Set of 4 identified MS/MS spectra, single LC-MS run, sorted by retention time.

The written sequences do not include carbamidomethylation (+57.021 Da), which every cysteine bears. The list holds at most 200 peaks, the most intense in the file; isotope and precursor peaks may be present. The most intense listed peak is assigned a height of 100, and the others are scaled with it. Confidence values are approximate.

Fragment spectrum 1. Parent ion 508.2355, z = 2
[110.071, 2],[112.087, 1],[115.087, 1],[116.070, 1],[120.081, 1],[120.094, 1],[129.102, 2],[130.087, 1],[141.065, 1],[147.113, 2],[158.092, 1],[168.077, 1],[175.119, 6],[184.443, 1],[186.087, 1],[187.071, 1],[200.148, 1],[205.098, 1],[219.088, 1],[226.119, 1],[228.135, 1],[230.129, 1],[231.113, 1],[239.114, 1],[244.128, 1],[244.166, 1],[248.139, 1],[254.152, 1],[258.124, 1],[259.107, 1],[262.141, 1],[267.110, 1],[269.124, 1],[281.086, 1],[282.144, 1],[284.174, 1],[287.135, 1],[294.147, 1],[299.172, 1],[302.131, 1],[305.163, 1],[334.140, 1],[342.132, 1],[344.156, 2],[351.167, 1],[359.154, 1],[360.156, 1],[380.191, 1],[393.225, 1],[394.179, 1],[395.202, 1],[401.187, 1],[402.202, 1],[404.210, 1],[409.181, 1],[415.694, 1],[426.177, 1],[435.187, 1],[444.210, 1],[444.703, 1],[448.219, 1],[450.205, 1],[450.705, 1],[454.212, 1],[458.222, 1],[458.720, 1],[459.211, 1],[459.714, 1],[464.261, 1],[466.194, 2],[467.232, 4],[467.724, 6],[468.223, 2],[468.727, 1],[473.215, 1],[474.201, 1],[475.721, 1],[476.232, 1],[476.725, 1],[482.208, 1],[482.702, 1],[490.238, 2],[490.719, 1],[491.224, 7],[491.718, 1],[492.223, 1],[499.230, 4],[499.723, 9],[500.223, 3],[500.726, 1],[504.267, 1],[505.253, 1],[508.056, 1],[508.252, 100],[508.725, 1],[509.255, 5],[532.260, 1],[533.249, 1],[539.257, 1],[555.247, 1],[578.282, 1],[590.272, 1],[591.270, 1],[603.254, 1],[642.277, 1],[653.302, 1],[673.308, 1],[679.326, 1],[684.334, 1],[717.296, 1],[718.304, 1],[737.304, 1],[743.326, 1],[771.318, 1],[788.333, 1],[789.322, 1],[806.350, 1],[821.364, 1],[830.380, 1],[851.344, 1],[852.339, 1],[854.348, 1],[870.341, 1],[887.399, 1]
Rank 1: QGLNHGM[Oxidation]DK
Assignment confidence: 0.99
Lower-ranked matches: none
Specificity: one end was not made by the enzyme
Assignments: 110.071 -> imm. H, 129.102 -> y1-H2O, 130.087 -> y1-NH3, 147.113 -> y1, 158.092 -> a2, 168.077 -> b2-H2O, 186.087 -> b2, 244.128 -> y2-H2O, 262.141 -> y2, 282.144 -> b3-NH3, 299.172 -> b3, 302.131 -> y5 2+, 359.154 -> y6 2+, 395.202 -> b4-H2O, 409.181 -> y3, 415.694 -> y7 2+, 426.177 -> b8-H2O 2+, 435.187 -> b8 2+, 444.210 -> y8 2+, 466.194 -> y4, 476.232 -> prec-CH4SO 2+, 499.230 -> prec-H2O 2+, 499.723 -> prec-NH3 2+, 500.223 -> prec-NH3 2+ 13C, 500.726 -> prec-NH3 2+ 13C2, 532.260 -> b5-H2O, 533.249 -> b5-NH3, 539.257 -> y5-CH4SO, 590.272 -> b6-NH3, 591.270 -> b6-NH3 13C, 603.254 -> y5, 653.302 -> y6-CH4SO, 717.296 -> y6, 718.304 -> y6 13C, 737.304 -> b7-NH3, 830.380 -> y7, 851.344 -> b8-H2O, 852.339 -> b8-NH3, 887.399 -> y8

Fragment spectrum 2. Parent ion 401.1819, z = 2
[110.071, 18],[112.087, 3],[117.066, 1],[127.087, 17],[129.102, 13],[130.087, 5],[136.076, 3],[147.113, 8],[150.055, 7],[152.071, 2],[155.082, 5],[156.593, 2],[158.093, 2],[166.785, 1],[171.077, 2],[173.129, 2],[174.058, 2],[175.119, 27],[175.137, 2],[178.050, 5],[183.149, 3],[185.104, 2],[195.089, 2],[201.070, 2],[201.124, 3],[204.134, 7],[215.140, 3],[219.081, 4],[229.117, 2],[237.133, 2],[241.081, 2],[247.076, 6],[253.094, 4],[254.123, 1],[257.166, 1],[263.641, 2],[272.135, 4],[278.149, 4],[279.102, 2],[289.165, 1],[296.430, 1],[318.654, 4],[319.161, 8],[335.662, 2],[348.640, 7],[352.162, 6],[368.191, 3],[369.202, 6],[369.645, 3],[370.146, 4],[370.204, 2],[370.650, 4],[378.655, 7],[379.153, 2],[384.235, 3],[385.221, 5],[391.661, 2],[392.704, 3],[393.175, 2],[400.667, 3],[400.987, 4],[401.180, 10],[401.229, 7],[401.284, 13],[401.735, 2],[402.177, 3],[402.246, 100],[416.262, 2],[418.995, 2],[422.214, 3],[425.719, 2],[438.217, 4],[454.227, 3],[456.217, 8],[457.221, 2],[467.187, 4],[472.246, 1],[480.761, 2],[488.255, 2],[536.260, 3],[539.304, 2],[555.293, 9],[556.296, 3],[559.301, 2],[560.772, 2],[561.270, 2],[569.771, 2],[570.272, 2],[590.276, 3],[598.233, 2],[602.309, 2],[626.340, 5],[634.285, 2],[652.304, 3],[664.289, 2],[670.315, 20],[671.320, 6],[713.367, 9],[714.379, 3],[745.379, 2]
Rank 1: MDVHDGK
Assignment confidence: 0.99
Lower-ranked matches: none
Specificity: one end was not made by the enzyme
Assignments: 110.071 -> imm. H, 129.102 -> y1-H2O, 130.087 -> y1-NH3, 147.113 -> y1, 204.134 -> y2, 219.081 -> a2, 247.076 -> b2, 278.149 -> y5 2+, 319.161 -> y3, 335.662 -> y6 2+, 352.162 -> int DVH, 401.180 -> prec 2+, 438.217 -> y4-H2O, 456.217 -> y4, 457.221 -> y4 13C, 467.187 -> int DVHD, 555.293 -> y5, 556.296 -> y5 13C, 598.233 -> b5, 652.304 -> y6-H2O, 670.315 -> y6, 671.320 -> y6 13C

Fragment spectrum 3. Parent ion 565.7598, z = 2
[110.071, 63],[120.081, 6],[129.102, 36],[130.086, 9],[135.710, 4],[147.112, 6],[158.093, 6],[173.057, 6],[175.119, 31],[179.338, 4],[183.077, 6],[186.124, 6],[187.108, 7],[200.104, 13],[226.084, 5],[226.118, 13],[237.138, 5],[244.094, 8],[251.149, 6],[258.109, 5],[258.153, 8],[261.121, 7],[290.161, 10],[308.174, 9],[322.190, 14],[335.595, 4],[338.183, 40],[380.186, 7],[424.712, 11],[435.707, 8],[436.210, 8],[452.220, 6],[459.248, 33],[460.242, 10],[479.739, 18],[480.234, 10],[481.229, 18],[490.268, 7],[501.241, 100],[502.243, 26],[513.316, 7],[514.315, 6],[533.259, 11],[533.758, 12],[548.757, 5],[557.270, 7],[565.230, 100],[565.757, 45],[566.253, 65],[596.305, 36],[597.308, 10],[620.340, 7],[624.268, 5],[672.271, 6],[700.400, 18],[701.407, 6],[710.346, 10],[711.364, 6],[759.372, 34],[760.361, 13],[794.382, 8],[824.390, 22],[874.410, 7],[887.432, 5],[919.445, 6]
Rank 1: GDAQYHHFR
Assignment confidence: 0.99
Lower-ranked matches: none
Specificity: one end was not made by the enzyme
Assignments: 110.071 -> imm. H, 120.081 -> imm. F, 158.093 -> y1-NH3, 173.057 -> b2, 175.119 -> y1, 226.084 -> b3-H2O, 244.094 -> b3, 322.190 -> y2, 380.186 -> y5 2+, 435.707 -> y6-NH3 2+, 436.210 -> y6-NH3 2+ 13C, 459.248 -> y3, 479.739 -> y7 2+, 566.253 -> int QYHH, 596.305 -> y4, 597.308 -> y4 13C, 672.271 -> b6, 759.372 -> y5, 887.432 -> y6

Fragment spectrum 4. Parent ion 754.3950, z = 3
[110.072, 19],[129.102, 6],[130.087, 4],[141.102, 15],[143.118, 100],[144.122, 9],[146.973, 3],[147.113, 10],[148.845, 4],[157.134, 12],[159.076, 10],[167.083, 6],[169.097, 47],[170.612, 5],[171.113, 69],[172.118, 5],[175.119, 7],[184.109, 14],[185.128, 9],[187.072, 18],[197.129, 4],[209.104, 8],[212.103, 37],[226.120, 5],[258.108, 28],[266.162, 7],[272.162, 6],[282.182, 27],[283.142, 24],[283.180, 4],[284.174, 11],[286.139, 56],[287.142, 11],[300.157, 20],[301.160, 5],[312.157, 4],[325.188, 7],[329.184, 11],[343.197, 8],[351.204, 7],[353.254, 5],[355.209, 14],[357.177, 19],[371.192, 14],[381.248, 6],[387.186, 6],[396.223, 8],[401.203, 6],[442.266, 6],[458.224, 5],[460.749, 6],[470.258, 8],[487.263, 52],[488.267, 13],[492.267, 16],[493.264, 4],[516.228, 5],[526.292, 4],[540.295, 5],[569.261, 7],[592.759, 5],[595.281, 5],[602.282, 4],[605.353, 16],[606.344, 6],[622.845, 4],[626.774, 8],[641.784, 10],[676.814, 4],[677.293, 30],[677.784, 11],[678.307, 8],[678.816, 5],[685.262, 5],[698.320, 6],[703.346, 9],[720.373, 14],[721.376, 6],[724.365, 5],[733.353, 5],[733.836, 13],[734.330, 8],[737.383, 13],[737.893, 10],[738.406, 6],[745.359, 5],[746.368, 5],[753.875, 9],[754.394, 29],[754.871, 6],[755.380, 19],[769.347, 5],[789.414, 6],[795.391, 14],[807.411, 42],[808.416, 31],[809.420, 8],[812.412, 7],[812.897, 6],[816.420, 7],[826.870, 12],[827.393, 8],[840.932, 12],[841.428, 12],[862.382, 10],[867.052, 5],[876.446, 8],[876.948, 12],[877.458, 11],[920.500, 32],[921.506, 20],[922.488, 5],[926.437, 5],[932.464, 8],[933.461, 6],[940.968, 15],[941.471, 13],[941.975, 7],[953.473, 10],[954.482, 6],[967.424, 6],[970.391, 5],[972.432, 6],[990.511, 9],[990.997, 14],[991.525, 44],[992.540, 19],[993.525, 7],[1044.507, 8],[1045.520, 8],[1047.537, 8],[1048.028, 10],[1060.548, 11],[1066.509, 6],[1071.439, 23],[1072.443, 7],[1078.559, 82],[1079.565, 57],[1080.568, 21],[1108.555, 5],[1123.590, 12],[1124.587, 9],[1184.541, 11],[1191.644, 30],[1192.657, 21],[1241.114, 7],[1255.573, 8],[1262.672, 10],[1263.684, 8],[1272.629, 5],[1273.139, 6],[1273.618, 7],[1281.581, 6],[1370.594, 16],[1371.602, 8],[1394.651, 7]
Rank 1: PAIVEAGGMQALGLHLTDPSQR
Assignment confidence: 0.98
Lower-ranked matches: none
Assignments: 110.072 -> imm. H, 141.102 -> a2, 169.097 -> b2, 175.119 -> y1, 282.182 -> b3, 353.254 -> a4, 381.248 -> b4, 487.263 -> y4, 488.267 -> y4 13C, 602.282 -> y5, 703.346 -> y6, 754.394 -> prec 3+, 812.412 -> y15 2+, 816.420 -> y7, 840.932 -> y16 2+, 841.428 -> y16 2+ 13C, 876.446 -> y17 2+, 876.948 -> y17 2+ 13C, 932.464 -> y18-NH3 2+, 940.968 -> y18 2+, 941.471 -> y18 2+ 13C, 941.975 -> y18 2+ 13C2, 953.473 -> y8, 954.482 -> y8 13C, 990.511 -> y19 2+, 1123.590 -> y10, 1124.587 -> y10 13C

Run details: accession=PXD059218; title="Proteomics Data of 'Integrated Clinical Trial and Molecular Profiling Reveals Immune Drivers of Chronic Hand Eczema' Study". Biological source: Homo sapiens. Recorded for this sample: material: skin. Proteins were subjected to digestion with trypsin. Instrument: Orbitrap Exploris 480; fragmentation: HCD.